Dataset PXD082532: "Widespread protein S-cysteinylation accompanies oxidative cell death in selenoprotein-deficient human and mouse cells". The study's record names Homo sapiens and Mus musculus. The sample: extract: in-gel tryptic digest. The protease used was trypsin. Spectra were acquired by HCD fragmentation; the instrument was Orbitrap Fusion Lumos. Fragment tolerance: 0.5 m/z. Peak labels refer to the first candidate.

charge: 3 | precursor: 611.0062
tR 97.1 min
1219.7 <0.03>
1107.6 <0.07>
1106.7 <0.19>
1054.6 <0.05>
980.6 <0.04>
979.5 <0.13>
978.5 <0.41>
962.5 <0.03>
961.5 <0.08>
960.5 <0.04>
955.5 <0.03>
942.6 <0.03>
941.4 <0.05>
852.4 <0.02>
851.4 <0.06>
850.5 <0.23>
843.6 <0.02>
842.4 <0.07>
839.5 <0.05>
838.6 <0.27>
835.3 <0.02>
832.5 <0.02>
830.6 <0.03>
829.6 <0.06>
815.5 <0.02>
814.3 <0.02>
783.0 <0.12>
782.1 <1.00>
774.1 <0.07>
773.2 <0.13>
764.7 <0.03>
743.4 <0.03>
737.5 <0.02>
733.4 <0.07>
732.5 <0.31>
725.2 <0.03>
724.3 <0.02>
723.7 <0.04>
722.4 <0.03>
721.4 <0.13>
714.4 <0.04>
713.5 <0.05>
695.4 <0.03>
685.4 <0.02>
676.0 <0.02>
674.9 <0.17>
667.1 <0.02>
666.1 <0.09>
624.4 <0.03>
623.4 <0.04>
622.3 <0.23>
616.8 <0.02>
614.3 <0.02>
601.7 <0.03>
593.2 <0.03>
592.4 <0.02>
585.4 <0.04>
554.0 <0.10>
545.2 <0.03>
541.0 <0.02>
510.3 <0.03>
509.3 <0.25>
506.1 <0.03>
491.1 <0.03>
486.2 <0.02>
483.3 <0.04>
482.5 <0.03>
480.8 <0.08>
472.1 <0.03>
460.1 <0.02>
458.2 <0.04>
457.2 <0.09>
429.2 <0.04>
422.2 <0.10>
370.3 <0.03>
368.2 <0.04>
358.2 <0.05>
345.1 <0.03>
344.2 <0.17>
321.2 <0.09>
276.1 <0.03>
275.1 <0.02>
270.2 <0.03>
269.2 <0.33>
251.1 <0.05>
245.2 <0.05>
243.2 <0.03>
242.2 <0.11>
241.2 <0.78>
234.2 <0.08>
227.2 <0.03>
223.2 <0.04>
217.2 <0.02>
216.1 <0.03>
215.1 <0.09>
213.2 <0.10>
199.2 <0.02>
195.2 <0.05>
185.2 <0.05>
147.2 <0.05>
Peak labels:
147.2 y1
234.2 y2
241.2 a2
269.2 b2
321.2 y3
368.2 b3
422.2 y4
480.8 y9-H2O++
483.3 b4
509.3 y5
510.3 y5 isotope
554.0 y10++
622.3 y6
623.4 y6 isotope
666.1 y12-H2O++
674.9 y12++
721.4 y7
722.4 y7 isotope
732.5 y13++
773.2 y14-H2O++
782.1 y14++
838.6 y15++
850.5 y8
851.4 y8 isotope
961.5 y9-NH3
962.5 y9-NH3 isotope
978.5 y9
979.5 y9 isotope
1106.7 y10
1107.6 y10 isotope
1219.7 y11
Peptide call: (ac)-IIVDELKQEVISTSSK (prob. 85%)
Chemical formula: C80H139N19O29 | Protein: Small ribosomal subunit protein RACK1 (RACK1, P63244) | Taxon: Homo sapiens | Neutral mass: 1829.997 Da | Residues the ladder does not order: none